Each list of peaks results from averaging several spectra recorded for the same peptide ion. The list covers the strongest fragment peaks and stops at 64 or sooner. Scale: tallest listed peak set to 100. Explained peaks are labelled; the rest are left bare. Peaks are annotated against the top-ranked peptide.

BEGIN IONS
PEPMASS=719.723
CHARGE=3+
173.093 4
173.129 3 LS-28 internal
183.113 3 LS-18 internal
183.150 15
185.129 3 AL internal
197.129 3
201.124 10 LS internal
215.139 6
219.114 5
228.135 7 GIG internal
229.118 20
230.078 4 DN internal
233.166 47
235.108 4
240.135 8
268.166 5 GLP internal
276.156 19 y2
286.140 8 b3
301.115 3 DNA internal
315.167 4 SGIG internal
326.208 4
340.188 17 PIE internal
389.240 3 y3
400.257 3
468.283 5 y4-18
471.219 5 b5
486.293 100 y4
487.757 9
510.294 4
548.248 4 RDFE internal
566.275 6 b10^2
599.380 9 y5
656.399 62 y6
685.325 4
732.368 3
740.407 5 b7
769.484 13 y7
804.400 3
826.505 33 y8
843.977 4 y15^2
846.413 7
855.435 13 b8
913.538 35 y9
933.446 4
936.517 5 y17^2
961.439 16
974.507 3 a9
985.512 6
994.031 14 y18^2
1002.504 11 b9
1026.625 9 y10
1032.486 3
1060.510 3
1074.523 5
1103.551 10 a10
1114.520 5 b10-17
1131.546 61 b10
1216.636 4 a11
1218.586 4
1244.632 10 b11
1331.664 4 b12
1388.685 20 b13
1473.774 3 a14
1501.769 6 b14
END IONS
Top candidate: AVDNALRDFELSGIGLPIEK
Confidence: 0.99
Other contenders: none
PTMs: none; Elemental formula: C96H157N25O31; Matched intensity: 74%; Stretches of unproven order: A1-V2, N4-A5, L6-R7, E19-K20

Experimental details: Sample from Escherichia coli. For these spectra the fragmentation method was HCD.